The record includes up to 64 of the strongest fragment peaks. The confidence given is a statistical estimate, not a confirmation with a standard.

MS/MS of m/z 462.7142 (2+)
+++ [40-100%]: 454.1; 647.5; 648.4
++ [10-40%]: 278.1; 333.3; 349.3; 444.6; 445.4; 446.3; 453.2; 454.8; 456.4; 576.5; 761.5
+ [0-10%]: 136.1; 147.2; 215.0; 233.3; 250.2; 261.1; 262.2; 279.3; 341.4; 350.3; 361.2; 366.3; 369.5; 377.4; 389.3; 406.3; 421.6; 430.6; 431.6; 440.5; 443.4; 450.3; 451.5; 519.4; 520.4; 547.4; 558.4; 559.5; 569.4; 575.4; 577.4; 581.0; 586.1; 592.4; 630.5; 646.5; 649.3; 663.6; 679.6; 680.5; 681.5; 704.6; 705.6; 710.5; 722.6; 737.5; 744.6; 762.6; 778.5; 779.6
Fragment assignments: 147.2 y1 +K | 333.3 y3 +AD | 519.4 y4 +W | 576.5 y5 +G | 647.5 y6 +A | 761.5 y7 +N | 278.1 b2 +YN | 349.3 b3 +A | 406.3 b4 +G | 592.4 b5 +W | 778.5 b7 +AD | 558.4 y5-H2O | 261.1 b2-NH3 | 389.3 b4-NH3 | 575.4 b5-NH3 | 646.5 b6-NH3 | 250.2 a2 | 454.1 precursor-H2O^2+ | 350.3 b3 13C | 520.4 y4 13C | 577.4 y5 13C | 648.4 y6 13C | 762.6 y7 13C | 779.6 b7 13C
ID: YNAGWADK
How sure: very strong, 99%
Runners-up: none found
Mods: none
Formula: C42H57N11O13
Monoisotopic mass: 923.4137 Da
Explained intensity: 63%
Bonds covered: 6 of 7
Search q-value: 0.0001
Neutral mass: 923.414 Da

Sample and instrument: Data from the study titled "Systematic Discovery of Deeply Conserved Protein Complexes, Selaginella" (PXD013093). Sample species: Selaginella moellendorffii. Sample details: run type: fraction series; material: green tissue; extract: native protein extract, size exclusion chromatography; fraction: SEC fraction 20. The digest was prepared with trypsin. Mass spectrometer: Orbitrap Fusion Lumos. The fragment scans are low resolution (about ±0.5 m/z).